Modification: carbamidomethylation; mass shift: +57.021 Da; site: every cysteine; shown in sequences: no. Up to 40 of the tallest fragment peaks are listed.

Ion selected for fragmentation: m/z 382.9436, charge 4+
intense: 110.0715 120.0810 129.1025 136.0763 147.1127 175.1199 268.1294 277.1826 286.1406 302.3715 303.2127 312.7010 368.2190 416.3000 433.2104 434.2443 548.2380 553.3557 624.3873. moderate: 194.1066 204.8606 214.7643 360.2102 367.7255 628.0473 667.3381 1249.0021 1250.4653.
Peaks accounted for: y1 +R (175.1199); y2 +K (303.2127); y3 +I (416.3000); y4 +H (553.3557); y4 2+ (277.1826); y5 +A (624.3873); y5 2+ (312.7010); y7 2+ +DQ (434.2443); b2 +(fo)-KE (286.1406); b3 +F (433.2104); b4 +D (548.2380); y6-NH3 2+ (368.2190); b2-H2O (268.1294); a1 (129.1025); imm H (110.0715); imm F (120.0810)
Match: (fo)-KEFDNDQAHIKR
Reliability: 55%
Alternatives: something unlisted, probability 45%
Precursor neutral mass: 1527.745 Da

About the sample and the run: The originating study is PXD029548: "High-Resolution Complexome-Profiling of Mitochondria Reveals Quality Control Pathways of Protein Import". The sample was taken from Saccharomyces cerevisiae. Experimental condition: material: isolated mitochondria; extract: digitonin-solubilised protein complexes, blue native gel slice; fraction: gel slice 113. The digestion used trypsin. Mass spectrometer used: Orbitrap Exploris 480.